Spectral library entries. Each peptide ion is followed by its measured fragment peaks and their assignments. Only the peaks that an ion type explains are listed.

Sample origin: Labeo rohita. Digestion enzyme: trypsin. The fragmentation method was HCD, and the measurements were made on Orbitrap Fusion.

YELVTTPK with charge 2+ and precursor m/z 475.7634
102.054 | 0.05 [immonium E]
129.101 | 0.26 [y1-H2O]
130.085 | 0.08 [y1-NH3]
136.074 | 1.00 [immonium Y]
147.112 | 0.14 [y1]
183.111 | 0.08 [int(VT-H2O)]
185.164 | 0.06 [int(LV-CO)]
201.122 | 0.08 [int(VT)]
213.158 | 0.04 [int(LV)]
226.154 | 0.06 [y2-H2O]
244.164 | 0.40 [y2]
265.117 | 0.57 [a2]
293.111 | 0.30 [b2]
345.214 | 0.12 [y3]
446.263 | 0.20 [y4]
545.322 | 0.12 [y5]
658.411 | 0.43 [y6]
769.447 | 0.04 [y7-H2O]
787.453 | 0.16 [y7]
Estimated confidence: 0.99

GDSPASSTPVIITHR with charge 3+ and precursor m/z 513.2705
145.059 | 0.10 [a2]
173.054 | 0.25 [b2]
175.117 | 0.29 [y1]
238.117 | 0.10 [int(SPA-H2O)]
256.127 | 0.19 [int(SPA)]
260.086 | 0.10 [b3]
263.655 | 0.09 [y4²⁺]
312.174 | 0.16 [y2]
320.197 | 0.12 [y5²⁺]
413.221 | 0.74 [y3]
418.258 | 0.47 [y7²⁺]
426.906 | 0.18 [y12³⁺]
444.205 | 0.20 [int(PASST)]
468.781 | 0.11 [y8²⁺]
526.305 | 0.92 [y4]
555.812 | 0.12 [y10²⁺]
591.327 | 0.10 [y11²⁺]
639.387 | 0.97 [y5]
639.855 | 0.11 [y12²⁺]
685.273 | 0.13 [b8-H2O]
738.454 | 0.21 [y6]
835.506 | 1.00 [y7]
1110.617 | 0.14 [y10]
Estimated confidence: 0.99

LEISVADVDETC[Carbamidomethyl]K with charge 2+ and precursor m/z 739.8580
129.101 | 0.13 [y1-H2O]
147.112 | 0.07 [y1]
173.127 | 0.05 [int(IS-CO)]
187.106 | 0.07 [int(SV)]
201.122 | 0.12 [int(IS)]
215.137 | 0.53 [a2]
243.132 | 1.00 [b2]
307.141 | 0.13 [y2]
356.215 | 0.10 [b3]
408.187 | 0.15 [y3]
425.236 | 0.16 [b4-H2O]
443.249 | 0.07 [b4]
537.227 | 0.07 [y4]
652.254 | 0.16 [y5]
751.327 | 0.20 [y6]
866.350 | 0.37 [y7]
937.387 | 0.76 [y8]
1036.451 | 0.27 [y9]
1105.470 | 0.08 [y10-H2O]
1123.484 | 0.68 [y10]
1236.564 | 0.41 [y11]
Estimated confidence: 0.99

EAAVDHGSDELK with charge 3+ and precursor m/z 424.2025
102.054 | 0.26 [a1]
110.070 | 0.56 [immonium H]
129.101 | 0.94 [y1-H2O]
130.085 | 0.69 [y1-NH3]
147.111 | 1.00 [y1]
173.091 | 0.32 [a2]
183.075 | 0.30 [b2-H2O]
260.195 | 0.60 [y2]
371.227 | 0.11 [y3-H2O]
393.189 | 0.50 [y7²⁺]
397.142 | 0.16 [int(DHGS)]
441.700 | 0.25 [y8-H2O²⁺]
450.702 | 0.64 [y8²⁺]
491.231 | 0.13 [y9-H2O²⁺]
500.235 | 0.42 [y9²⁺]
535.754 | 0.22 [y10²⁺]
648.315 | 0.70 [y6]
785.370 | 0.17 [y7]
900.394 | 0.16 [y8]
Estimated confidence: 0.99

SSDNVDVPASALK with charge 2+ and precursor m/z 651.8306
129.101 | 0.24 [y1-H2O]
130.085 | 0.08 [y1-NH3]
147.076 | 0.09 [a2]
147.112 | 0.27 [y1]
157.060 | 0.12 [b2-H2O]
175.070 | 0.15 [b2]
260.195 | 0.11 [y2]
272.086 | 0.11 [b3-H2O]
290.099 | 0.08 [b3]
327.165 | 0.09 [int(PASA)]
387.112 | 0.17 [b4-NH3]
404.139 | 0.21 [b4]
418.263 | 0.14 [y4]
440.248 | 0.11 [int(PASAL)]
475.213 | 0.11 [a5]
486.180 | 0.16 [b5-NH3]
503.208 | 0.20 [b5]
586.352 | 0.96 [y6]
643.311 | 0.18 [parent-NH3²⁺]
685.418 | 0.33 [y7]
800.444 | 1.00 [y8]
899.504 | 0.19 [y9]
1013.553 | 0.12 [y10]
Estimated confidence: 0.99